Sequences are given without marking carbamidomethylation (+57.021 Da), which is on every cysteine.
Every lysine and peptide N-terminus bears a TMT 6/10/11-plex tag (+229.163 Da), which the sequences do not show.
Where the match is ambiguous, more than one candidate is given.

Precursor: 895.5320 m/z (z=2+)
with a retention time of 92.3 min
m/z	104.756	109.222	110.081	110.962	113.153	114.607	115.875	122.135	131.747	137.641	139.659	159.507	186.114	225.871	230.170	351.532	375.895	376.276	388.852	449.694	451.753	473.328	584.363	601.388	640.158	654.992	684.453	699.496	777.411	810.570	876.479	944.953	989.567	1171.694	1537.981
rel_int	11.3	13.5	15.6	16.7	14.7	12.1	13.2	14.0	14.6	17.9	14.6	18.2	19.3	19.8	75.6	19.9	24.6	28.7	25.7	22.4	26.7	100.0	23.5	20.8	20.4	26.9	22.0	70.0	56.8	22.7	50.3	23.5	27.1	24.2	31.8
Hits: {"FQNSAVLTVQPK": 0.99}
Elemental formula: C76[13C]8H138N18[15N]2O22; Calculated monoisotopic mass: 1789.0504 Da; Precursor mass error: -0.5 ppm; Intensity explained: 40%; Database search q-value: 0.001; Neutral mass: 1789.049 Da
Fragment ions: whole tag = 230.17, y1 = 376.28, y2 = 473.33, y3-NH3 = 584.36, y3 = 601.39, b5 = 777.41, b6 = 876.48, b7 = 989.57

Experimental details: Species of origin: Felis catus. Conditions of this sample: material: kidney medulla. Protein cleavage by trypsin. Spectra were acquired on Orbitrap Fusion Lumos.